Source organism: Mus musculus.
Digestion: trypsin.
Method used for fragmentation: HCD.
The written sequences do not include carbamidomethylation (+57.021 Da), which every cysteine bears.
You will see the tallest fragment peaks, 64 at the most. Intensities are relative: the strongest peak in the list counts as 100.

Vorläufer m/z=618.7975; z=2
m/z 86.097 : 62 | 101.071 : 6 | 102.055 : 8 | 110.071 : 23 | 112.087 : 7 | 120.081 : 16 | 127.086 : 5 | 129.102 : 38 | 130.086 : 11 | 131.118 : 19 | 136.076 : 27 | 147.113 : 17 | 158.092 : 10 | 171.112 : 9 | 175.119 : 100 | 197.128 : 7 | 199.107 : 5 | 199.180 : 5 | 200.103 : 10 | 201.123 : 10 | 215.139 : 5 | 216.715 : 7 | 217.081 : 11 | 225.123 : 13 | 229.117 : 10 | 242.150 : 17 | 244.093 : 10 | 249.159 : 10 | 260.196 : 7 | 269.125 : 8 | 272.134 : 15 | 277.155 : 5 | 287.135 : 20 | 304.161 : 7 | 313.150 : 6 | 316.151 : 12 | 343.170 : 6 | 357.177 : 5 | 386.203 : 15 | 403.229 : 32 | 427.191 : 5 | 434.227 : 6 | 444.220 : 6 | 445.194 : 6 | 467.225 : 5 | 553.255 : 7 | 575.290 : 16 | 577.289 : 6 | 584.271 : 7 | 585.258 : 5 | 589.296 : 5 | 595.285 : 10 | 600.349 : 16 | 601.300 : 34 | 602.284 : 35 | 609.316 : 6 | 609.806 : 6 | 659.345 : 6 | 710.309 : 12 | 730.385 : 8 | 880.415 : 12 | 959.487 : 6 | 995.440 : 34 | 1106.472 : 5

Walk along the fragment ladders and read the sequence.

In neutral form, the 2+ precursor at m/z 618.7975 has a mass of 1235.580 Da.

The y ions, taken from the C-terminus, build up from water plus a proton (19.018):
y1 175.119: +156.101 = R
y2 304.161: +129.042 = E
y3 467.225: +163.064 = Y
y4 595.285: +128.060 = Q
y5 710.309: +115.024 = D
y7 880.415: +170.106 = a gap consistent with A + V, or G + L/I
y8 995.440: +115.025 = D
End of the y ladder to MH+: 241.15 = a gap consistent with L/I + Q

With a proton (1.007) as the starting point, the b ladder from the N-terminus reads:
b2 242.150: +241.143 = a gap consistent with L/I + Q
b3 357.177: +115.027 = D

Reading, N- to C-terminus: [241.143]D[170.106]DQYER (unresolved stretches are given as masses).

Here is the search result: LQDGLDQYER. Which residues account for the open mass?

241.143: LQ, 241.143 by calculation
170.106: GL, 170.106 by calculation
The peptide's calculated mass is 1235.578 Da.

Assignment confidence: 99%
Identified fragments:
175.12 → y1
86.10 → imm(L/I)
995.44 → y8
136.08 → imm(Y)
287.14 → y2-NH3
242.15 → b2
225.12 → b2-NH3
880.42 → y7
710.31 → y5
158.09 → y1-NH3
595.29 → y4
102.06 → imm(E)
304.16 → y2
112.09 → imm(R-NH3)
101.07 → imm(Q)
1106.47 → y9-NH3
467.23 → y3
357.18 → b3